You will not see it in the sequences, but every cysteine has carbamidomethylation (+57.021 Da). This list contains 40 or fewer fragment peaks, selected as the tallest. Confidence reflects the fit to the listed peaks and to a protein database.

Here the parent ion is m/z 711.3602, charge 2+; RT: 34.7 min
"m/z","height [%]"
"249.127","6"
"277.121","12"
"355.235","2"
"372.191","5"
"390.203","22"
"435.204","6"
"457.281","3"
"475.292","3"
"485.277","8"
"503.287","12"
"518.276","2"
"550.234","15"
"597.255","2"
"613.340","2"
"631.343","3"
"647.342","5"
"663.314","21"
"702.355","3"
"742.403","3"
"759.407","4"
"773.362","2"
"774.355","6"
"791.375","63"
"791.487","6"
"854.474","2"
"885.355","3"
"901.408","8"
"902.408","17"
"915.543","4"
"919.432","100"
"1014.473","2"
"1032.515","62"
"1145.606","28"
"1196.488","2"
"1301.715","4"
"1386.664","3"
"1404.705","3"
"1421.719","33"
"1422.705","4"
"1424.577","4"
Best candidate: EFLIQQLDEMR (firm)
PTMs: none
Molecular formula: C62H100N16O20S
Theoretical neutral mass: 1420.7021 Da
Explained intensity: 89%
Bonds covered: 7 of 10
Precursor neutral mass: 1420.706 Da
Assignments: {"y3": 435.204, "y4": 550.234, "y5": 663.314, "y6": 791.375, "y7": 919.432, "y8": 1032.515, "y9": 1145.606, "b2": 277.121, "b3": 390.203, "b4": 503.287, "b5": 631.343, "b6": 759.407, "y6-H2O": 773.362, "y6-NH3": 774.355, "y7-NH3": 902.408, "b3-H2O": 372.191, "b4-H2O": 485.277, "b5-H2O": 613.340, "b7-H2O": 854.474, "a2": 249.127, "a4": 475.292, "p-H2O++": 702.355, "p": 1421.719, "internal LIQ": 355.235}

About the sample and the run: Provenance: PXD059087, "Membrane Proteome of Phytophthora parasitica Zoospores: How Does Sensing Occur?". This sample is of Phytophthora nicotianae origin. The proteins were cleaved with trypsin. The experiment used timsTOF Pro as its mass spectrometer.